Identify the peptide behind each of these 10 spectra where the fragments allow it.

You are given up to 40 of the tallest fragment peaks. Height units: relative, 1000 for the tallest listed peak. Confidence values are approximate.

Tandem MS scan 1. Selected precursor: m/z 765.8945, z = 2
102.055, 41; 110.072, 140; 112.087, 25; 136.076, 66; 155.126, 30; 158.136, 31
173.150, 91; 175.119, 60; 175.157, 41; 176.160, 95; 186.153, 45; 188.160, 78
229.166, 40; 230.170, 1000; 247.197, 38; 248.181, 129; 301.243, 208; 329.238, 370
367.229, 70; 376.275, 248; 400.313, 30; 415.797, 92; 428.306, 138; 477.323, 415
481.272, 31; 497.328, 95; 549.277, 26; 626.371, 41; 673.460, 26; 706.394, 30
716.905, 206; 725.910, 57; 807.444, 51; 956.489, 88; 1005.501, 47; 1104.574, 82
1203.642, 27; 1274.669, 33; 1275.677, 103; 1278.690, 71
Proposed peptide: [+229.1629]-VVS[+79.9663]ETNDTK[+229.1629] (secure)
From protein: Keratin, type I cytoskeletal 18 (KRT18, P05783)
Protein positions: 418-426
Species: Homo sapiens
Precursor neutral mass: 1529.774 Da
Fragment annotation: y1 376.28; y2 477.32; y4 706.39; y5 807.44; b1 329.24; b2 428.31; y7-H3PO4 1005.50; y8-H3PO4 1104.57; b3-H3PO4 497.33; b4-H3PO4 626.37; b7-H3PO4 956.49; a1 301.24; a2 400.31; prec-H3PO4^2 716.91; imm. E 102.06; intact tag 230.17

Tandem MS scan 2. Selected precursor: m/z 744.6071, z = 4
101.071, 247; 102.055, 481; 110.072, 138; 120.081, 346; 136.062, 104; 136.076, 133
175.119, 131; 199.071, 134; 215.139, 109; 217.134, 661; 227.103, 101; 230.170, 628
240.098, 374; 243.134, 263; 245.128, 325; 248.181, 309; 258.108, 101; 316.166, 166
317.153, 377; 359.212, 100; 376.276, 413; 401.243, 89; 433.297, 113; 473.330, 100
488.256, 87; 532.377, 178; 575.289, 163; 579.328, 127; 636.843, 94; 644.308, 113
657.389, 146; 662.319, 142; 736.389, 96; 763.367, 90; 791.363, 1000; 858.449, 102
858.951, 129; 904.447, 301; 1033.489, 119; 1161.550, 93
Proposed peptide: no confident match
Precursor neutral mass: 2974.399 Da

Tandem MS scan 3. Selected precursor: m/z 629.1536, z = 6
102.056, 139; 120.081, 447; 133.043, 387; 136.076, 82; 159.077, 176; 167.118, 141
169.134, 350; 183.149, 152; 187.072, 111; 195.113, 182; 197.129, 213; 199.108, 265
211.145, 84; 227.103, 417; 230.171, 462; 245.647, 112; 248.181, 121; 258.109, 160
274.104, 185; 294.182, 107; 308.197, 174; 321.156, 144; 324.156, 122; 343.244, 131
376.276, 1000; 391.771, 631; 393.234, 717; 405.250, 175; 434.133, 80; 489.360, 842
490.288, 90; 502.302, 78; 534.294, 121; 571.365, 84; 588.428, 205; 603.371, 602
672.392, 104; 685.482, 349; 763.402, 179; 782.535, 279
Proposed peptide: unassigned
Precursor neutral mass: 3768.878 Da

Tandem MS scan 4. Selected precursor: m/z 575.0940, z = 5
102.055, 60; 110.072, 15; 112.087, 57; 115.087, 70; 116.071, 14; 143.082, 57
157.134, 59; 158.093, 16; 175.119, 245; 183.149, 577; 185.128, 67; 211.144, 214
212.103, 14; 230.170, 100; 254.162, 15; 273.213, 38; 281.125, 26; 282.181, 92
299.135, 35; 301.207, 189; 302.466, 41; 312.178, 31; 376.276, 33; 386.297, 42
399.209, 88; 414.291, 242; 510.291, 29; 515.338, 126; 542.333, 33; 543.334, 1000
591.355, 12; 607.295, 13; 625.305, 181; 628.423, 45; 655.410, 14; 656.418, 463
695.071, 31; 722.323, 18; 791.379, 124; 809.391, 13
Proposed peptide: no reliable match
Precursor neutral mass: 2870.434 Da

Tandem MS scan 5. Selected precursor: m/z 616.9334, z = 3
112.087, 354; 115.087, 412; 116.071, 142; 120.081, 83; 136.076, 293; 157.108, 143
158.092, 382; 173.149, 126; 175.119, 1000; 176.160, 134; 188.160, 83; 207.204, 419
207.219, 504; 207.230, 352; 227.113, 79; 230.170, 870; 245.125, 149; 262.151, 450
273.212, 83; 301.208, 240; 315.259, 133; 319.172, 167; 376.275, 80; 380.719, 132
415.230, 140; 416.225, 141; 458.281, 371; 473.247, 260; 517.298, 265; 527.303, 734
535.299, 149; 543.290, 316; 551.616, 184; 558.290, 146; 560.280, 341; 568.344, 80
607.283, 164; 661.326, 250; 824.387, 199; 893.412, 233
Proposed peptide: [+229.1629]-AFS[+79.9663]SRS[+79.9663]YTSGPGSR (uncertain) / [+229.1629]-AFSS[+79.9663]RS[+79.9663]YTSGPGSR (uncertain)
From protein: Keratin, type II cytoskeletal 8 (KRT8, P05787)
Protein positions: 19-32
Species: Homo sapiens
Precursor neutral mass: 1847.778 Da
Fragment annotation (first sequence): y1 175.12; y2 262.15; y3 319.17; y4 416.23; y5 473.25; y6 560.28; y7 661.33; y8 824.39; b1 301.21; y1-H2O 157.11; y1-NH3 158.09; y2-NH3 245.13; y9-H3PO4 893.41; b3-H3PO4 517.30; b5-H3PO4^2 380.72; a1 273.21; imm. R-NH3 112.09; imm. F 120.08; imm. Y 136.08; intact tag 230.17

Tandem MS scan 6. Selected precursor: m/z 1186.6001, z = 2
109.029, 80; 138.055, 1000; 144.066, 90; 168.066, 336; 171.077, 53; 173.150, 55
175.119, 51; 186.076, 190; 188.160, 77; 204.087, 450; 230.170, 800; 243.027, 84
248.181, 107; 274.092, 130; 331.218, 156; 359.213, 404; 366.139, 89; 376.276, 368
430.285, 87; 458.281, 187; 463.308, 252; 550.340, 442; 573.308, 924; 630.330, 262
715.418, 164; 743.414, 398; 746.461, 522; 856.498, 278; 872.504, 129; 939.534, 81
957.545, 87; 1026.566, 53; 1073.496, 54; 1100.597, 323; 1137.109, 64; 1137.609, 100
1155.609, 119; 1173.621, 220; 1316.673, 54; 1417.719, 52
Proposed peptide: unknown
Precursor neutral mass: 2371.186 Da

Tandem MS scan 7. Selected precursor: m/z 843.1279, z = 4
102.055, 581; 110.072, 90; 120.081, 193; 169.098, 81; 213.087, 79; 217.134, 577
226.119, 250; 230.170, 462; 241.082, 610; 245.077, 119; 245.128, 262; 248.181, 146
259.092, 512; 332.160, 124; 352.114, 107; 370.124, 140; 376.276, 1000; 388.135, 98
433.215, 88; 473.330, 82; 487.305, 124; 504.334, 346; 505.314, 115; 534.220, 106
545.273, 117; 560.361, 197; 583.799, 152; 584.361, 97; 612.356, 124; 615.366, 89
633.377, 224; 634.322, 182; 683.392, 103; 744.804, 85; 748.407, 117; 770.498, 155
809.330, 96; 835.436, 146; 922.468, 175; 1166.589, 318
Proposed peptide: no confident match
Precursor neutral mass: 3368.482 Da

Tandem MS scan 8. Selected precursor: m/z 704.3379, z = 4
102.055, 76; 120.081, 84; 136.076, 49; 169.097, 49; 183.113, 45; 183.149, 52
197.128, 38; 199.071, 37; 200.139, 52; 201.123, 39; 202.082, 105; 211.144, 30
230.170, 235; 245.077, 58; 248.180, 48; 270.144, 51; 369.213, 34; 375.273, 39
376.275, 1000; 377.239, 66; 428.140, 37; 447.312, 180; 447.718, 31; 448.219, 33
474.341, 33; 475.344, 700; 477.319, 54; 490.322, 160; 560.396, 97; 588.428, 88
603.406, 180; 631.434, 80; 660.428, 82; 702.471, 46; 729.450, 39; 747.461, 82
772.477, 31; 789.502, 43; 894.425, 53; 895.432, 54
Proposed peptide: no reliable match
Precursor neutral mass: 2813.322 Da

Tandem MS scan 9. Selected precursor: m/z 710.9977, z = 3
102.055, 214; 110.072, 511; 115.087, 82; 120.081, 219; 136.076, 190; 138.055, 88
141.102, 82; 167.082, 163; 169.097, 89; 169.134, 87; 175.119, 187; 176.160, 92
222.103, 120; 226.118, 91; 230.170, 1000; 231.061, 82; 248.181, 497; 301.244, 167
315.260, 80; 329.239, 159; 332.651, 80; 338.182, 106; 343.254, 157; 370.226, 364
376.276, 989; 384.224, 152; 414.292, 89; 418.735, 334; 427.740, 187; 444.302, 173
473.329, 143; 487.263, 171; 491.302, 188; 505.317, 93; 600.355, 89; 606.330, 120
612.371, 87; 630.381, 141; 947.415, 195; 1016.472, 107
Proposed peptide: [+229.1629]-LTWHS[+79.9663]YPSEDDDK[+229.1629] (uncertain) / [+229.1629]-LTWHSYPS[+79.9663]EDDDK[+229.1629] (outside chance) / [+229.1629]-LTWHSY[+79.9663]PSEDDDK[+229.1629] (outside chance)
From protein: Chromobox protein homolog 1 (CBX1, P83916)
Protein positions: 168-180
Species: Homo sapiens
Precursor neutral mass: 2129.971 Da
Fragment annotation (first sequence): y1 376.28; y2 491.30; y3 606.33; b1 343.25; b2 444.30; b3 630.38; b4^2 384.22; y7-H2O 1016.47; b3-H2O 612.37; b5-H3PO4^2 418.74; a1 315.26; imm. E 102.06; imm. H 110.07; imm. Y 136.08; intact tag 230.17

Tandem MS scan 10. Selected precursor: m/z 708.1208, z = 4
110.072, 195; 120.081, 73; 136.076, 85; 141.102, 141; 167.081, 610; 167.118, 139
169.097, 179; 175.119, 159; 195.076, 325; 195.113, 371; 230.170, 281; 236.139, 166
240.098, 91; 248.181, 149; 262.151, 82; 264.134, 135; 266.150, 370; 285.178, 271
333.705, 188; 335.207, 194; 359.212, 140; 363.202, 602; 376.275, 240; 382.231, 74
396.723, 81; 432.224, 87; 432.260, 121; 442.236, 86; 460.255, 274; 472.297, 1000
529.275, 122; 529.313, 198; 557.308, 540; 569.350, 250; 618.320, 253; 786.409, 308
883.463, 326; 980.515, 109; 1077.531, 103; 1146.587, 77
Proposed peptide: unidentified
Precursor neutral mass: 2828.454 Da

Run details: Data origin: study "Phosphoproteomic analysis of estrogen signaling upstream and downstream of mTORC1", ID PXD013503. The sample was prepared from Homo sapiens. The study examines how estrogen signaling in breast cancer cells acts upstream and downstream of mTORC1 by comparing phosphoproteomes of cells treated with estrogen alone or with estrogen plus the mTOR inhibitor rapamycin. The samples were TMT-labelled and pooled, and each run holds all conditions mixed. MS/MS acquired on Q Exactive.